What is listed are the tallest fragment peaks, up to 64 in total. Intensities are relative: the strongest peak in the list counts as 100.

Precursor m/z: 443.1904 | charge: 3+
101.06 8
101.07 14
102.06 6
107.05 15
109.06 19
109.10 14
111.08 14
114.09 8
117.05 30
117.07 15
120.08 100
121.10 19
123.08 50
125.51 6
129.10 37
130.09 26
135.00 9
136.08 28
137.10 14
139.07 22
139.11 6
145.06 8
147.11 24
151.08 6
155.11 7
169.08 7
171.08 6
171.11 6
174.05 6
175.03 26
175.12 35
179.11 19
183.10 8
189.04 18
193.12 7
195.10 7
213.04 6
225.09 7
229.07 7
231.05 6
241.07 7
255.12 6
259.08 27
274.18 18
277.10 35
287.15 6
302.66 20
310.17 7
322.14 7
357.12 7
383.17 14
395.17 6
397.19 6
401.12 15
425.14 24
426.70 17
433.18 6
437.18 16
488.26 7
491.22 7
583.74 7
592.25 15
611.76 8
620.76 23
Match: unidentified

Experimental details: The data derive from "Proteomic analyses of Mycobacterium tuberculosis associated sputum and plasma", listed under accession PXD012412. The study's record names Mycobacterium tuberculosis and Homo sapiens. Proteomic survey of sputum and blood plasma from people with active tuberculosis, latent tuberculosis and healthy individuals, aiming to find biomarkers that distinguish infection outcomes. Sample details: material: blood plasma; extract: FASP tryptic digest. The digestion used trypsin. Instrument used: Q Exactive. Fragmentation used: HCD.